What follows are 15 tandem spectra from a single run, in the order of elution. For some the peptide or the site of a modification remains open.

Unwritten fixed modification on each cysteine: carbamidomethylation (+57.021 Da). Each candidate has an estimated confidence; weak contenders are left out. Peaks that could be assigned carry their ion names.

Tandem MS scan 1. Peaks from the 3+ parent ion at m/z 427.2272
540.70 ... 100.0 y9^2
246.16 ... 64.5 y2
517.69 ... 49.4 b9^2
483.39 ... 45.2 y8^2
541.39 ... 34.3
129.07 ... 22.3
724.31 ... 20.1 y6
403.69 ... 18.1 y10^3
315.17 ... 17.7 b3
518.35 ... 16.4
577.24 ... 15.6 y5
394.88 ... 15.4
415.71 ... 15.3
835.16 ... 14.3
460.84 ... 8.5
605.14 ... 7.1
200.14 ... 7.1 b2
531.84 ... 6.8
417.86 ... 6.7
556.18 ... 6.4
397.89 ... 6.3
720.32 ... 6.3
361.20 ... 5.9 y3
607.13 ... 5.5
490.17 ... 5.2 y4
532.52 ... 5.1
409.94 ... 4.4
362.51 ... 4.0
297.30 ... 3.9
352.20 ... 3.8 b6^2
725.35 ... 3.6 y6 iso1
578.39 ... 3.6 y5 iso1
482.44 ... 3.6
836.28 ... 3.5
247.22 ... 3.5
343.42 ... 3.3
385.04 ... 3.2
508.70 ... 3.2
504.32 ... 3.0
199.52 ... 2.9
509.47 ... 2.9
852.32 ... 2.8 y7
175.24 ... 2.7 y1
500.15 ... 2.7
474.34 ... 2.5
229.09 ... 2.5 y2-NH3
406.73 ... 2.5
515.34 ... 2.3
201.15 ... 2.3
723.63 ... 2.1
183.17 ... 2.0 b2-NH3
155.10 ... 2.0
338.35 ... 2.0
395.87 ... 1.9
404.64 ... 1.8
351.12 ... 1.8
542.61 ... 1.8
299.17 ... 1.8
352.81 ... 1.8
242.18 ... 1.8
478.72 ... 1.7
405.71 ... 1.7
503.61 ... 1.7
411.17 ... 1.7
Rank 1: AKDIKFSEDAR 99%
Modified residues: none | Precursor mass error: +2.3 ppm | Intensity explained: 59% | Neutral mass: 1278.660 Da

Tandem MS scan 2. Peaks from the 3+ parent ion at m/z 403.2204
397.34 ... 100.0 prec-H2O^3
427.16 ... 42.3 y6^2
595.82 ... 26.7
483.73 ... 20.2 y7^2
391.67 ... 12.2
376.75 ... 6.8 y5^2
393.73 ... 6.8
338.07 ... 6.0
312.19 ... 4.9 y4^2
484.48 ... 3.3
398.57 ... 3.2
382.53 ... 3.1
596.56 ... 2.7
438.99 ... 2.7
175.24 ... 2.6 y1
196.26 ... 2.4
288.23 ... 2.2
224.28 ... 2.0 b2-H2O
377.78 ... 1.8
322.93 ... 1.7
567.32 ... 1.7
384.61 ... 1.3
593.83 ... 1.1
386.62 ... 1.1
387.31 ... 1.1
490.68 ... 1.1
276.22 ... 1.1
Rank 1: QLLTEREYR 99%
Modified residues: none | Precursor mass error: +3.0 ppm | Intensity explained: 68% | Neutral mass: 1206.639 Da

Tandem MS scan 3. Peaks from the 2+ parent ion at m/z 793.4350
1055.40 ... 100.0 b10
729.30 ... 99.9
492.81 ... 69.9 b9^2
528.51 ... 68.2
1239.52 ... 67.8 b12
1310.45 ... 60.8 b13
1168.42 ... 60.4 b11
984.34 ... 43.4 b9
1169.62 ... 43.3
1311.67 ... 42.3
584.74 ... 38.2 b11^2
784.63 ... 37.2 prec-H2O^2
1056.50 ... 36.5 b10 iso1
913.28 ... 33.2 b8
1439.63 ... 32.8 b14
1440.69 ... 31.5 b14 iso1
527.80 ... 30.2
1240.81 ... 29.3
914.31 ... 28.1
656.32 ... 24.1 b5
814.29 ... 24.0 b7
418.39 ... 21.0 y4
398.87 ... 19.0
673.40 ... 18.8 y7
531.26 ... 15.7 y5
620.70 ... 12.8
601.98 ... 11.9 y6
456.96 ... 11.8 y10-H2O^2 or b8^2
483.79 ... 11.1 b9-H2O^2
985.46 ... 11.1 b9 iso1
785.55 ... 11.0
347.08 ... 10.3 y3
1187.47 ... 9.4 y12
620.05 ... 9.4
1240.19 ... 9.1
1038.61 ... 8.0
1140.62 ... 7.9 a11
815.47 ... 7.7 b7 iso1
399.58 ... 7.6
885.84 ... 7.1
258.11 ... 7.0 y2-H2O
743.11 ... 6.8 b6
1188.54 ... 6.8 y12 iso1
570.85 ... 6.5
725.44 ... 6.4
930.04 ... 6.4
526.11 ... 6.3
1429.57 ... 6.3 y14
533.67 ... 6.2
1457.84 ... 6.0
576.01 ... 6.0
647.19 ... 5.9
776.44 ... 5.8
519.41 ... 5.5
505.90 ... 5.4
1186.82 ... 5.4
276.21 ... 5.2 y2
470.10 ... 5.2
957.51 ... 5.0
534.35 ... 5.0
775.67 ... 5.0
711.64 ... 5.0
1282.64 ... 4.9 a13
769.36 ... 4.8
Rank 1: RIEQESAVAALAAEK 99%
Modified residues: none | Precursor mass error: +5.2 ppm | Intensity explained: 61% | Neutral mass: 1584.855 Da

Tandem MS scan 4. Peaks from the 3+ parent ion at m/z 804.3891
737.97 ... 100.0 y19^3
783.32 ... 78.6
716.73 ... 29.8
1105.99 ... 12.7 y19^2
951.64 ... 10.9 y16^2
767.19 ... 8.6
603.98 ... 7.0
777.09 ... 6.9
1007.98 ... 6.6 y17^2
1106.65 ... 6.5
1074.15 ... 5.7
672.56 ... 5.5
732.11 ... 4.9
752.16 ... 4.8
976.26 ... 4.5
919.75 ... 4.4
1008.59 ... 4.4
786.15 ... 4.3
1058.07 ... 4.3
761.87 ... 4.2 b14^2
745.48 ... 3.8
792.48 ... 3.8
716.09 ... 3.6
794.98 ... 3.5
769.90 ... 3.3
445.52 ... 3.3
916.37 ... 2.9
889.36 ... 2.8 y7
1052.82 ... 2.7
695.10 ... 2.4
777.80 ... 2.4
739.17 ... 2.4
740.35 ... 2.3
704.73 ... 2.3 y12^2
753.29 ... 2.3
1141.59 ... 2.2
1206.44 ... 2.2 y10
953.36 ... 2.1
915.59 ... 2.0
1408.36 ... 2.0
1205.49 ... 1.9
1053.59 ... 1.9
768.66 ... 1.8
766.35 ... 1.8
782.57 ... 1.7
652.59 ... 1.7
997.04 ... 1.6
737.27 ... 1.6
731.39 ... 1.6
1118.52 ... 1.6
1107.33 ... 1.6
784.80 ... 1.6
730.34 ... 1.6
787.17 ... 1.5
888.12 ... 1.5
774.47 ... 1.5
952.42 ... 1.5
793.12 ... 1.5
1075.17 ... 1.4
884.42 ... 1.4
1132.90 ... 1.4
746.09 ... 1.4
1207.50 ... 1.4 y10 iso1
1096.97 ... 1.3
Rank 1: LSPVLAM[+15.9949]M[+15.9949]KSDSTEHGFQLCK 90%
Modified residues: oxidation on M7 and oxidation on M8 | Precursor mass error: +5.1 ppm | Intensity explained: 35% | Neutral mass: 2410.145 Da

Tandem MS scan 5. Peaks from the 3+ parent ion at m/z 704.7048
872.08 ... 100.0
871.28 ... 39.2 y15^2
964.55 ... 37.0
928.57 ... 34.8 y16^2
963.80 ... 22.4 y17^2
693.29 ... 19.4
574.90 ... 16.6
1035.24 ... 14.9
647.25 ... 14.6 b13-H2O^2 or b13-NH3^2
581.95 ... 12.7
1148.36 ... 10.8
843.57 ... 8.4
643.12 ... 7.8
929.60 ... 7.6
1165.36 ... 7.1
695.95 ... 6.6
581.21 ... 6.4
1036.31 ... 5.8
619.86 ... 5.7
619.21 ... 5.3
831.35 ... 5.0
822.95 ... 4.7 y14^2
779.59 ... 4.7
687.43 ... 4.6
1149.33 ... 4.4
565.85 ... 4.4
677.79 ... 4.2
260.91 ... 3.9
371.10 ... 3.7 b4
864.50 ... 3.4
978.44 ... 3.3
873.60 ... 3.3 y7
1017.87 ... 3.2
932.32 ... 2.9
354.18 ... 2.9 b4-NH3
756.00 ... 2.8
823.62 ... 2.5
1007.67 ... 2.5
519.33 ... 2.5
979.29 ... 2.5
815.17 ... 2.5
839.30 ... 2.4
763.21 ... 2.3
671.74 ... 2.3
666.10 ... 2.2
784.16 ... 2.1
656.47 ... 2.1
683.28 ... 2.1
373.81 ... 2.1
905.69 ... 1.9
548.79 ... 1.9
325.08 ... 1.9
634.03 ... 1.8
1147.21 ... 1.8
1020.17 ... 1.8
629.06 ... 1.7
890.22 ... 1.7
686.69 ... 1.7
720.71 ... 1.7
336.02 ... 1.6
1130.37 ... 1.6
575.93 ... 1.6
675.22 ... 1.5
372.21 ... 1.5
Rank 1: GQANPGM[+15.9949]VNQLLAQELEKR 90%
Modified residues: oxidation on M7 | Precursor mass error: +6.3 ppm | Intensity explained: 25% | Neutral mass: 2111.093 Da

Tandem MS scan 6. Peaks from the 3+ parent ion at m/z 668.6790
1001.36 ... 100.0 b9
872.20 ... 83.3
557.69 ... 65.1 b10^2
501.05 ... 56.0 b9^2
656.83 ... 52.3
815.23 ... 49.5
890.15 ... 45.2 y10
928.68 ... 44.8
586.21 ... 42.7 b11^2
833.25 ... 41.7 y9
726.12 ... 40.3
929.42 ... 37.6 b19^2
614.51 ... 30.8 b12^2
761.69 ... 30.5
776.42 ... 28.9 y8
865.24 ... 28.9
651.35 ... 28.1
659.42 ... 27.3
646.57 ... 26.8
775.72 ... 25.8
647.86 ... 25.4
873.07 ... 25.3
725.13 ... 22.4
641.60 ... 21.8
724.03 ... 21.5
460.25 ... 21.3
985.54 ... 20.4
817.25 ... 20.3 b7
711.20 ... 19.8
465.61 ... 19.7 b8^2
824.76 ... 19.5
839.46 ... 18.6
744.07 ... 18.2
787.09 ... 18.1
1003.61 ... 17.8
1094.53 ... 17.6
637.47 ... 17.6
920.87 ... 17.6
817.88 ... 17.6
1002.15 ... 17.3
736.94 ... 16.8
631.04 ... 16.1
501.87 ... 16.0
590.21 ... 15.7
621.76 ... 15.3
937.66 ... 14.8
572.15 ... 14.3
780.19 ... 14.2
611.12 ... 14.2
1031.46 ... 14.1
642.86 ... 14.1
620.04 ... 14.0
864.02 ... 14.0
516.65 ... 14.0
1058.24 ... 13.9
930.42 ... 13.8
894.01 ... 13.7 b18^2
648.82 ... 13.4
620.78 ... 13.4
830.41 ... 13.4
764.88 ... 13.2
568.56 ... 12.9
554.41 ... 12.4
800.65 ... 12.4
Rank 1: DFKPDTIIAIGGGSPMDAAK 99%
Modified residues: none | Precursor mass error: +5.9 ppm | Intensity explained: 31% | Neutral mass: 2003.015 Da

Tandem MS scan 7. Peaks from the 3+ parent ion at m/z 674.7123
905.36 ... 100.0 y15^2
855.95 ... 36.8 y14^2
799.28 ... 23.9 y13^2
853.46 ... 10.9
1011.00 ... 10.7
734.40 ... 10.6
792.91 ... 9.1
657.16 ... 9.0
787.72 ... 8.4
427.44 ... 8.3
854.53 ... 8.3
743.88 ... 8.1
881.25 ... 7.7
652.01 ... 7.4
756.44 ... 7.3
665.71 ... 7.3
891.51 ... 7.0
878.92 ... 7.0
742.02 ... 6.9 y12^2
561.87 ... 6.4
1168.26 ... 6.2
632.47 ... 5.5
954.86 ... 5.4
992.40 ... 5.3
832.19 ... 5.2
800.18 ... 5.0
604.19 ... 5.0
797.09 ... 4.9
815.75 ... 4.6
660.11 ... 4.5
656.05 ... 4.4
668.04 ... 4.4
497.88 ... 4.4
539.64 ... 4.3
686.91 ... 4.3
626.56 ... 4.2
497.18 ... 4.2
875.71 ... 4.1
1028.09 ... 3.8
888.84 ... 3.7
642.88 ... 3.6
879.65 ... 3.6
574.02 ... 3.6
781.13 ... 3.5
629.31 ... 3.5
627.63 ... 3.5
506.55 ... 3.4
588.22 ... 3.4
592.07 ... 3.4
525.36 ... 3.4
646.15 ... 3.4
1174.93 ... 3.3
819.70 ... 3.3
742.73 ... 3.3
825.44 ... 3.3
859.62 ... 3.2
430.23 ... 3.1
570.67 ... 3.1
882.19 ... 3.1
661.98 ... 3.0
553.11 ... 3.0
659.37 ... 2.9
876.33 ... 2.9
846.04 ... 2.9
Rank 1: IVVLDFGSQYNQLITRR 90%
Modified residues: none | Precursor mass error: +4.6 ppm | Intensity explained: 35% | Neutral mass: 2021.115 Da

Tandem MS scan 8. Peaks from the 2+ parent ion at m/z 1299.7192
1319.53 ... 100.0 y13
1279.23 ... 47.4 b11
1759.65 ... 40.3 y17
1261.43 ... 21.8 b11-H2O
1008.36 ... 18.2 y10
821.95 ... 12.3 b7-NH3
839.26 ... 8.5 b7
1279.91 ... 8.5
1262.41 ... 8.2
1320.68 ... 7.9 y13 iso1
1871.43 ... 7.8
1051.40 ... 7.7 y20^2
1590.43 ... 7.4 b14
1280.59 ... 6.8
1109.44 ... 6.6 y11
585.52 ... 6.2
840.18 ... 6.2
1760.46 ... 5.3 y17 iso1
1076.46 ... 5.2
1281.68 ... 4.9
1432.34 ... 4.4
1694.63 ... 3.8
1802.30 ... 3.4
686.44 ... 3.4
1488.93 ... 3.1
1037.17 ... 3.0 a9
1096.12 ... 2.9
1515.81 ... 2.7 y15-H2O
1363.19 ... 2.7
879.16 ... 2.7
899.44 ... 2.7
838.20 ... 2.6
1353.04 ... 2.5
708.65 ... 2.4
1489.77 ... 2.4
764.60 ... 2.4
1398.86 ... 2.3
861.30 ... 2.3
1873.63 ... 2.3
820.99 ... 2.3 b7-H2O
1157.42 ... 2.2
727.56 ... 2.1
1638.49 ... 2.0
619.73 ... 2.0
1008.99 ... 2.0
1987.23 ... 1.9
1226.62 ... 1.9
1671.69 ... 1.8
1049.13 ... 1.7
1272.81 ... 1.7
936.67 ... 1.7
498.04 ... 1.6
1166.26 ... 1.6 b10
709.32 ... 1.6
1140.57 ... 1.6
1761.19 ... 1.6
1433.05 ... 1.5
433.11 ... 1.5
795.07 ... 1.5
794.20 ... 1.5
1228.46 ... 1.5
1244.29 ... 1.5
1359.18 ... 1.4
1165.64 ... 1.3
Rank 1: IYGYDNLPETLPITPALPTALTPK 90%
Modified residues: none | Precursor mass error: +9.5 ppm | Intensity explained: 67% | Neutral mass: 2597.424 Da

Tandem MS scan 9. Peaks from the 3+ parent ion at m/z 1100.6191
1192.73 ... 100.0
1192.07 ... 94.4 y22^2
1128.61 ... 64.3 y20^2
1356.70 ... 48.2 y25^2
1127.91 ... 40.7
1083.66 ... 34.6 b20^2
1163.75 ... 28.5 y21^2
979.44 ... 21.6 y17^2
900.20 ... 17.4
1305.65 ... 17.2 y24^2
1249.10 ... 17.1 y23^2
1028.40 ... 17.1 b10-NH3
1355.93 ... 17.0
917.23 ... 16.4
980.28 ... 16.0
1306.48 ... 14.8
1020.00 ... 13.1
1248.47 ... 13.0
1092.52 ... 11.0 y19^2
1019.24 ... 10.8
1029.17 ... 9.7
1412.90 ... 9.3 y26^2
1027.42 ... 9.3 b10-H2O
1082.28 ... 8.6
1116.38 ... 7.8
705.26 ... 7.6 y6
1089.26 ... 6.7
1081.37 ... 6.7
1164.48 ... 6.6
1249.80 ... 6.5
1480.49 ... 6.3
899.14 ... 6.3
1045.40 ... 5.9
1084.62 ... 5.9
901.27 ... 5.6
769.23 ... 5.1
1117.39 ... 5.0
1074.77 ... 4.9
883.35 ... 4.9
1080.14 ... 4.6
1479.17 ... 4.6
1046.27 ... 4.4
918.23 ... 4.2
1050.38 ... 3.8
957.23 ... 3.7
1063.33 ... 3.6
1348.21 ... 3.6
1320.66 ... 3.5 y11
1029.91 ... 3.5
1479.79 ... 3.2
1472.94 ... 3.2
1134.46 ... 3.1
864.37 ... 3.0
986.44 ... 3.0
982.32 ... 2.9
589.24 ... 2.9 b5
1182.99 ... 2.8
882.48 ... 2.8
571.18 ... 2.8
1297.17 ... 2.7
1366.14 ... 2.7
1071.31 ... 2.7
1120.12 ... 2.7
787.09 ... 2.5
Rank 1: FLNTLTNLGAAPEPNLTVLWSTKLPEGFKK 90%
Modified residues: none | Precursor mass error: +11.8 ppm | Intensity explained: 47% | Neutral mass: 3298.835 Da

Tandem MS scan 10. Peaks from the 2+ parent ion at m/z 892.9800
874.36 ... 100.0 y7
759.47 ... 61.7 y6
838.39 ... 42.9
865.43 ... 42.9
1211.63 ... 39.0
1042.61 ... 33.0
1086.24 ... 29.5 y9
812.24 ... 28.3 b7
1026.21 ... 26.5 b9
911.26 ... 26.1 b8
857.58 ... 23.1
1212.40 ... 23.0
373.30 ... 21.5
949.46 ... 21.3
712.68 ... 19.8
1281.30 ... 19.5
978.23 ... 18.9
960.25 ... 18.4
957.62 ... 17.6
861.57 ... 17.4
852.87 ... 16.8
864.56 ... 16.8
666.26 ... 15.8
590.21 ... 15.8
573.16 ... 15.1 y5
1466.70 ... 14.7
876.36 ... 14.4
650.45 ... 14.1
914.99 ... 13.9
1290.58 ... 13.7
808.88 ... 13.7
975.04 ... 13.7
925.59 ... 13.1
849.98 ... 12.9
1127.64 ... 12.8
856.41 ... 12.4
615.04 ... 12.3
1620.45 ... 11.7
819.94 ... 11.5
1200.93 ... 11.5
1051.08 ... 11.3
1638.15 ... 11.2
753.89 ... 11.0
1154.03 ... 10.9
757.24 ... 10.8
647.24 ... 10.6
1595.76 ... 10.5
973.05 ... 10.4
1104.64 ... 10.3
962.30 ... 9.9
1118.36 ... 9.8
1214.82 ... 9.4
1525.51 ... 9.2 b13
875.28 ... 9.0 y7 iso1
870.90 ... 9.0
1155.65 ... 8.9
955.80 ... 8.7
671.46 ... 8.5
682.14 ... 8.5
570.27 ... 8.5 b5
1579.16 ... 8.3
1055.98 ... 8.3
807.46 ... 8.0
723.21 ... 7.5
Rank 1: LLDDLELVDWPESIK 99%
Modified residues: none | Precursor mass error: +11.8 ppm | Intensity explained: 28% | Neutral mass: 1783.945 Da

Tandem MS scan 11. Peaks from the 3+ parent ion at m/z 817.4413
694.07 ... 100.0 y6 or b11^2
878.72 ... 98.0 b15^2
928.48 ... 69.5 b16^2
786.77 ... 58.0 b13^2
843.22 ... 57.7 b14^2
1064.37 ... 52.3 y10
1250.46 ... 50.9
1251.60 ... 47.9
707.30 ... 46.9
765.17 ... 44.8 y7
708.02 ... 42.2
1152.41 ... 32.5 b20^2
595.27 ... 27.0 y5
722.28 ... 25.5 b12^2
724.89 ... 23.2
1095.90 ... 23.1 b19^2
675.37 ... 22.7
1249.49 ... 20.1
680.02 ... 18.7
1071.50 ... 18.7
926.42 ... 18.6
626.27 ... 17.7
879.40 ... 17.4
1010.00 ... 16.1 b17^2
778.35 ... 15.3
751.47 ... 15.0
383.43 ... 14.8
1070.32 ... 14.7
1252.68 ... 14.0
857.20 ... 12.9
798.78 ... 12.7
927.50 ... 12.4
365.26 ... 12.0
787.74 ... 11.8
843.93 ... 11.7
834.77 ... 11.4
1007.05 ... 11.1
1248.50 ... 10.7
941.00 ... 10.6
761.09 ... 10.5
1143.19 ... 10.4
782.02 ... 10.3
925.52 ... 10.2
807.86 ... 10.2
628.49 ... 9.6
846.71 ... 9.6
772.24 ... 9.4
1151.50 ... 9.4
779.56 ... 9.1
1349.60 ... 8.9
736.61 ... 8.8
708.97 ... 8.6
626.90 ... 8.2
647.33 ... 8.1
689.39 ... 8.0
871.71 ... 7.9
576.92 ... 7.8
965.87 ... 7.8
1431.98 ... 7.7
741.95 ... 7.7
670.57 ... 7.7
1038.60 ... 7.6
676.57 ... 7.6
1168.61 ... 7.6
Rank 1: YNQLLRIEDQLGELAVYDGLK 90%
Modified residues: none | Precursor mass error: +6.8 ppm | Intensity explained: 44% | Neutral mass: 2449.302 Da

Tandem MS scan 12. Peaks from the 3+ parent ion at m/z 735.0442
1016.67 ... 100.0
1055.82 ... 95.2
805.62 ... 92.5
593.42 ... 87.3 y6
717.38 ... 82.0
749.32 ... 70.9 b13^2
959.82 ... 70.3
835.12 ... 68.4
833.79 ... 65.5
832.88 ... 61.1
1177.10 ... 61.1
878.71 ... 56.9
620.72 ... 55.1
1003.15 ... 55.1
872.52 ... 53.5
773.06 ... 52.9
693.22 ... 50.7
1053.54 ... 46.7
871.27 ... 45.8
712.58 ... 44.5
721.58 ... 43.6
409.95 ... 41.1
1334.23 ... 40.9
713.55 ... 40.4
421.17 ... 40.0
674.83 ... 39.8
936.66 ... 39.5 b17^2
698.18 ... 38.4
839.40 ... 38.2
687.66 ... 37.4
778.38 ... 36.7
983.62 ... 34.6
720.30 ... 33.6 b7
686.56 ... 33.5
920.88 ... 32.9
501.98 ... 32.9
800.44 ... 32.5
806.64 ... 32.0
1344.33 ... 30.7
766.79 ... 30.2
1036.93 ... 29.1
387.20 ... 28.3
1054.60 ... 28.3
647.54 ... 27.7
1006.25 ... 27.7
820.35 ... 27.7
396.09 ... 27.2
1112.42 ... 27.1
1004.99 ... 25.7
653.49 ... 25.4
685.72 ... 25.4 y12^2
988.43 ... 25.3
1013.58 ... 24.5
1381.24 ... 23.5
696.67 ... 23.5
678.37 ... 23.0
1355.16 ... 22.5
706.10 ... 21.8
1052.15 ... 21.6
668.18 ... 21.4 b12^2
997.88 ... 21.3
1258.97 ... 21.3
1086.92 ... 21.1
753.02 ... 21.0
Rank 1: AAADYLDIPLYQYLGGFNAK 90%
Modified residues: none | Precursor mass error: +5.0 ppm | Intensity explained: 11% | Neutral mass: 2202.111 Da

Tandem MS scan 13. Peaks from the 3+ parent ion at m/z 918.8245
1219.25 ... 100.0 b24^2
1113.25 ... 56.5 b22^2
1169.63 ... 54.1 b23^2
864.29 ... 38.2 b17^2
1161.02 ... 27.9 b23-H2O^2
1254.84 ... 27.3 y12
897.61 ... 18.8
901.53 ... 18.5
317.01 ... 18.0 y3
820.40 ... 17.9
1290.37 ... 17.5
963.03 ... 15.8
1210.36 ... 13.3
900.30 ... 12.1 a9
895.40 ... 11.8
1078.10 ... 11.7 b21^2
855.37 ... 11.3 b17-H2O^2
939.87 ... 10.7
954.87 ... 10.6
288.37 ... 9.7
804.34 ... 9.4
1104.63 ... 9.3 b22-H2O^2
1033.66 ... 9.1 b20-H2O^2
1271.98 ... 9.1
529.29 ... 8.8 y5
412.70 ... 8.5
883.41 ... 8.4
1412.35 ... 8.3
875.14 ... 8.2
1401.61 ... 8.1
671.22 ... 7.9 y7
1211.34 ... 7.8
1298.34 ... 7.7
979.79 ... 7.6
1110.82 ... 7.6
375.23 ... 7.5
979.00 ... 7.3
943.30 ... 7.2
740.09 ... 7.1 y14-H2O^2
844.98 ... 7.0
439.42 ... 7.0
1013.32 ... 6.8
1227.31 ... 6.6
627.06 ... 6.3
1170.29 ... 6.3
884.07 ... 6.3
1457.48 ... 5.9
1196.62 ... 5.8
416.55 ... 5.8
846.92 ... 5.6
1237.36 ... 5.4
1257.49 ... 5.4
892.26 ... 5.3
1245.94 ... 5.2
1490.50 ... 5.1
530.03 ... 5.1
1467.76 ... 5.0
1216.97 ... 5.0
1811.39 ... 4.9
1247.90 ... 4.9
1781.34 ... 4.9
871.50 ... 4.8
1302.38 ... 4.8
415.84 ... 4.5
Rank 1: VVAQQTPGFSGADLENLLNEAALVAAR 60%; anything else 40%
Neutral mass: 2753.452 Da

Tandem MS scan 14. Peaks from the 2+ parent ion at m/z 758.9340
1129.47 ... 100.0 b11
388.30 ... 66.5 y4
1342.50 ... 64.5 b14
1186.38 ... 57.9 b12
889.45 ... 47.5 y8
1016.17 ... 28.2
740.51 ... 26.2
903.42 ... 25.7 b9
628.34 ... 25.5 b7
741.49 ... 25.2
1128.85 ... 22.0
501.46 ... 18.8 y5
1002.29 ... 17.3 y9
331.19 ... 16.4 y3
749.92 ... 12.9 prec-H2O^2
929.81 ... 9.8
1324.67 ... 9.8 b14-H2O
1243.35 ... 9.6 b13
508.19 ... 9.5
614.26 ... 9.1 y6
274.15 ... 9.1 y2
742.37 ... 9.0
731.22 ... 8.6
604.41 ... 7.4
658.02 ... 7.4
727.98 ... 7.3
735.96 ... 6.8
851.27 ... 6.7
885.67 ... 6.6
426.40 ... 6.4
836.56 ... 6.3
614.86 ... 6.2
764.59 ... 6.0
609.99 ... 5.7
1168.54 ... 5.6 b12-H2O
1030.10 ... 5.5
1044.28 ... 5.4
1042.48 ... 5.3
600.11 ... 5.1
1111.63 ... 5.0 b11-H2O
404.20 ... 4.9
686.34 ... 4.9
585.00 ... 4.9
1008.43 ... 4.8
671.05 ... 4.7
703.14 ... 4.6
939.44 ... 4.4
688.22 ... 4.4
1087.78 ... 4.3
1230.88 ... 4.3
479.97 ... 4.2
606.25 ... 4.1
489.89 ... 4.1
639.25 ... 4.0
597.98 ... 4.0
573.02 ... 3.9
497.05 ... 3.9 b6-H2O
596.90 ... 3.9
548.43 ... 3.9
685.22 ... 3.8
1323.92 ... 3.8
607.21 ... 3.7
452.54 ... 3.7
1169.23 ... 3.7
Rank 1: GAASDIIFQLLGGVR 99%
Modified residues: none | Precursor mass error: +8.2 ppm | Intensity explained: 61% | Neutral mass: 1515.853 Da

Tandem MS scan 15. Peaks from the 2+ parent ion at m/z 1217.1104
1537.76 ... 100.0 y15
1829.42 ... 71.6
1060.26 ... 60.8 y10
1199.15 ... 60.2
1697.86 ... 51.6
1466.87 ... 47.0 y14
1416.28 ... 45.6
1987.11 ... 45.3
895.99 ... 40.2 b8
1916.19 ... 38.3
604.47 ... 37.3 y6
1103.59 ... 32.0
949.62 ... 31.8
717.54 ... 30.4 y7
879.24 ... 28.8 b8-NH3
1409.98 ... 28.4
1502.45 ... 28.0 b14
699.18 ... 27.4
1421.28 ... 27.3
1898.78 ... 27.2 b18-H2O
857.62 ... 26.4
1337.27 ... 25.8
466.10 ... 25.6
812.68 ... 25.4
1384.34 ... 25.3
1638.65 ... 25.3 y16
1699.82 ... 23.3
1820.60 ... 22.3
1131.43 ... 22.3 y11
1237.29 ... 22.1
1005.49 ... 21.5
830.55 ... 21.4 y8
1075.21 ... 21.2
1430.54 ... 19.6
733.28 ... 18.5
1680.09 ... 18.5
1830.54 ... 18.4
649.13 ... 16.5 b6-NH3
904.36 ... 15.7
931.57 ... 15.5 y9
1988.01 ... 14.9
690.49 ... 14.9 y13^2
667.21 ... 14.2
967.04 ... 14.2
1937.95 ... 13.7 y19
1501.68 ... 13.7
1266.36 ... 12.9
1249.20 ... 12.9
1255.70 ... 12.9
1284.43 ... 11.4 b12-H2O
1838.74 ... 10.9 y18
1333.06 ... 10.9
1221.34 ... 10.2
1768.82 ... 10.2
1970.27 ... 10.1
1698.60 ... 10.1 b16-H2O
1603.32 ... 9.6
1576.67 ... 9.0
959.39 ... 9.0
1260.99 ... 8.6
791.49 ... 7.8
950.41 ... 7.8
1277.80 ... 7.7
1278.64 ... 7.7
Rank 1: YAM[+15.9949]NVAETASTFAETIISAATVR 99%
Modified residues: oxidation on M3 | Precursor mass error: +6.9 ppm | Intensity explained: 36% | Neutral mass: 2432.206 Da

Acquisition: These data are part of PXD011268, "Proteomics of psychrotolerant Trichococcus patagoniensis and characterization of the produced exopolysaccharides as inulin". The sample comes from Trichococcus patagoniensis. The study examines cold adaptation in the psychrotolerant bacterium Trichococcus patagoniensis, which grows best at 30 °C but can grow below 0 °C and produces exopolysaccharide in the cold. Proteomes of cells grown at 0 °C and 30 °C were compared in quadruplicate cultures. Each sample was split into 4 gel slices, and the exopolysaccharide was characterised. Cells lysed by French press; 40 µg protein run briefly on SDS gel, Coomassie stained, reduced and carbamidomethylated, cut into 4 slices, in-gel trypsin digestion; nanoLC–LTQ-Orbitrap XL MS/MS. Recorded for this sample: strain: DSM 18806T; material: cells; treatment: growth at 0 °C; extract: French press lysate, in-gel tryptic digest; fraction: gel slice b. Peptides were produced with trypsin as the protease. Tandem mass spectra were obtained by CID. The fragment scans are low resolution (about ±0.5 m/z).